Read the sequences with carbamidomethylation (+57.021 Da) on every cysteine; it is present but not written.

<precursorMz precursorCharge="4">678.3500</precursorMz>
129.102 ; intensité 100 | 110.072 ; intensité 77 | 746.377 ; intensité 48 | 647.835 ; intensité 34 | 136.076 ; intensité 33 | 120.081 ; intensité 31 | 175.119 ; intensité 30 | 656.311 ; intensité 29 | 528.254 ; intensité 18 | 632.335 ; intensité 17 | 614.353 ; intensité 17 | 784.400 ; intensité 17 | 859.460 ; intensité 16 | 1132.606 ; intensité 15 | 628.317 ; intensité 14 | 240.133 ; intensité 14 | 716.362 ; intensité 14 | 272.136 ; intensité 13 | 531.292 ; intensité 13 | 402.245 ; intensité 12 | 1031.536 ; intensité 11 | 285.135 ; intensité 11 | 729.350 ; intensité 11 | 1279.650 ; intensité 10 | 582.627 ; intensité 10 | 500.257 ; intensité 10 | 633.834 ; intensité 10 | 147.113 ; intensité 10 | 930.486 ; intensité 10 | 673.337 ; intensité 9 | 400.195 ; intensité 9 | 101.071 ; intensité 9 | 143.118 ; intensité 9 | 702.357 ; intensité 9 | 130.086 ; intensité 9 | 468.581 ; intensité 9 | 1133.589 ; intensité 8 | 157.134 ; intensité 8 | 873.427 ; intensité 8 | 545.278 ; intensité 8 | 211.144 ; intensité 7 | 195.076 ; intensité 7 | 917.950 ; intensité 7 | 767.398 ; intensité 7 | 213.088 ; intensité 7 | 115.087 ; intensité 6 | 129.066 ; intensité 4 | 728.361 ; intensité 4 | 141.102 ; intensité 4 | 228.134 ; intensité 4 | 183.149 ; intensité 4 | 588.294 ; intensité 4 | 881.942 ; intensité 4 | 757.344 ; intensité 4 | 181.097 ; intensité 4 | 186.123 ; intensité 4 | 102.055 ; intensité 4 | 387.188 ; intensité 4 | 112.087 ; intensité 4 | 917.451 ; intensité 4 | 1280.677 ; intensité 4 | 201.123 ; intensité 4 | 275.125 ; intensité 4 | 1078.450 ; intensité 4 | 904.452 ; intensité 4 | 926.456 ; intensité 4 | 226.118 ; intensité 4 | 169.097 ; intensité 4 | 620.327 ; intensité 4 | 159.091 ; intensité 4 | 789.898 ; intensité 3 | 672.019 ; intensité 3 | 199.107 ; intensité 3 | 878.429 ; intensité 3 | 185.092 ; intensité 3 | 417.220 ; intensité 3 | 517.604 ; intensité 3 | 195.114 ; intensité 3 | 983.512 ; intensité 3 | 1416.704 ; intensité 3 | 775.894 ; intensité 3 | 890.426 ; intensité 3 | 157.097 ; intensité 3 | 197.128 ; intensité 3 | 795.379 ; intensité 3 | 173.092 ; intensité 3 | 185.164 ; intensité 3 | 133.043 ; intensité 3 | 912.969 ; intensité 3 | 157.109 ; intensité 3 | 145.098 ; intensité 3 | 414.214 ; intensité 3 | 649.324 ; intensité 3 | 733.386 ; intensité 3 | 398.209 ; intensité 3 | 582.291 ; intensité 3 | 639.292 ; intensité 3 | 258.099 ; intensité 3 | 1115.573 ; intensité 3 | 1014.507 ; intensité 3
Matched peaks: 175.12 -> y1 | 402.25 -> y3 | 531.29 -> y4 | 632.34 -> y5 | 746.38 -> y6 | 859.46 -> y7 | 930.49 -> y8 | 1031.54 -> y9 | 1132.61 -> y10 | 1279.65 -> y11 | 1416.70 -> y12 | 272.14 -> b2 | 400.20 -> b3 | 528.25 -> b4 | 656.31 -> b5 | 784.40 -> b6 | 647.84 -> b10(2+) | 716.36 -> b11(2+) | 789.90 -> b12(2+) | 926.46 -> b15(2+) | 157.11 -> y1-H2O | 728.36 -> y6-H2O | 729.35 -> y6-NH3 | 1014.51 -> y9-NH3 | 1115.57 -> y10-NH3 | 639.29 -> b5-NH3 | 881.94 -> b14-H2O(2+) | 917.45 -> b15-H2O(2+) | 917.95 -> b15-NH3(2+) | 500.26 -> a4 | 628.32 -> a5 | 145.10 -> internal-TA-CO | 173.09 -> internal-TA | 183.15 -> internal-PL-CO | 211.14 -> internal-PL | 228.13 -> internal-IN | 275.13 -> internal-HH | 285.14 -> internal-HF | 414.21 -> internal-LYH | 101.07 -> Q immonium | 102.06 -> E immonium | 110.07 -> H immonium | 112.09 -> R-NH3 immonium | 120.08 -> F immonium | 136.08 -> Y immonium
Matches:
* RDQQQKPLYHHFTTAINTENIR (confidence 99%)
Mass error: -1.0 ppm; Cleavages seen: 16 of 21; Source protein: Guanine nucleotide-binding protein subunit alpha-13 (GNA13, Q14344)

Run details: The origin of the sample is Homo sapiens. Recorded for this sample: material: peripheral blood mononuclear cells; treatment: inflammatory stimulation; extract: cytoplasmic protein fraction; method: Q Exactive, shotgun LC-MS/MS. Digestion of the proteins employed trypsin. Fragmentation | HCD.